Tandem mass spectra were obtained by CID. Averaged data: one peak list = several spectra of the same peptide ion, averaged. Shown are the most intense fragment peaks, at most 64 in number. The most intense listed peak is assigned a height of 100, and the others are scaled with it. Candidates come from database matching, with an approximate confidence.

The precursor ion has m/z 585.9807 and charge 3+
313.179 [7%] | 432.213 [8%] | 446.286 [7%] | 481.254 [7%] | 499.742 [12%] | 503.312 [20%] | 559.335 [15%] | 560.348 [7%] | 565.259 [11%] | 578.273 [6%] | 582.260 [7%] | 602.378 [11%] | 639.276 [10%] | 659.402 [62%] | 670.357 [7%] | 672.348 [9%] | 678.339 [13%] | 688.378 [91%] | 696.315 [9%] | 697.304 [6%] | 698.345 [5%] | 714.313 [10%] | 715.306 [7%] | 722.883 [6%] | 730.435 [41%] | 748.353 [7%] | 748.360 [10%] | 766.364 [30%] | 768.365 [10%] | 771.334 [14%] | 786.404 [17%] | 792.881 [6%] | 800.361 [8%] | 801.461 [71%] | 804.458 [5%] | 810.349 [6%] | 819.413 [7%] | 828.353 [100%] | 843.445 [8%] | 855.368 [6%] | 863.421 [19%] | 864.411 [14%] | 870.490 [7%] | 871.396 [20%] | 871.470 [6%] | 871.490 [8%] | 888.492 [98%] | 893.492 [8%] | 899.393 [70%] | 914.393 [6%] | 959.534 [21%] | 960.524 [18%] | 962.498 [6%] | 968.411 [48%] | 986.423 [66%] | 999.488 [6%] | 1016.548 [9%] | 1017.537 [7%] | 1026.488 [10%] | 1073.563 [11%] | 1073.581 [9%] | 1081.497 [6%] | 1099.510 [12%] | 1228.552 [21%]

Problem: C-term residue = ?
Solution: K, lysine.

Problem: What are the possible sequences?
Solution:
  ALEVHTDPYAGVGVLSK, firm

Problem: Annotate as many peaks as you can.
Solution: 446.286 y_4; 503.312 y_5; 602.378 y_6; 659.402 y_7; 730.435 y_8; 893.492 y_9; 672.348 y_13 2+; 786.404 y_15 2+; 766.364 b_7; 863.421 b_8; 432.213 b_8 2+; 1026.488 b_9; 748.360 b_7-H2O; 313.179 internal-GVGV; 864.411 b_8 M+1

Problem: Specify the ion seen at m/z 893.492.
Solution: mz=893.492; ion=y_9; description=the last 9 residues (YAGVGVLSK), charge 1+